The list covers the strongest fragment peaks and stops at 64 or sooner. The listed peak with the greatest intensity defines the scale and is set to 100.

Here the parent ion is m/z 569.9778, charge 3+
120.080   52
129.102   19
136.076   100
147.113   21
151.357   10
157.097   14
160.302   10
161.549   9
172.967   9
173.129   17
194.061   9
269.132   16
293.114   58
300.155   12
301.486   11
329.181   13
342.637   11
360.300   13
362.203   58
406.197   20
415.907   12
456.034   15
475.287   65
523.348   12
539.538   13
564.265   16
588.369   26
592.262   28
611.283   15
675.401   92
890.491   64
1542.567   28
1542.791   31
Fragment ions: 136.076 = imm(Y), 675.401 = y7+, 475.287 = y5+, 890.491 = y9+, 362.203 = y4+, 293.114 = YE internal, 592.262 = b5+, 588.369 = y6+, 147.113 = y1+, 406.197 = IYE internal, 129.102 = y1-H2O+, 564.265 = a5+, 329.181 = ISQ internal, 300.155 = b3+
Call: EGIYEIISQSILGSAK (prob. 99%)
Theoretical neutral mass: 1706.9091 Da
Error: +1.5 ppm
Cleavages seen: 8 of 15
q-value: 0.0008
Source protein: Pyrroline-5-carboxylate reductase (proC, A0A0B7GYF4)
Location: 196-211
Observed mass: 1706.912 Da

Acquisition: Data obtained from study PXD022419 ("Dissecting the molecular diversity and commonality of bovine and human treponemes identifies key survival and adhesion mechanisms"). Sample conditions: organism: Treponema phagedenis; material: cell pellet. The enzyme used for digestion was trypsin. For these measurements the instrument was Q Exactive.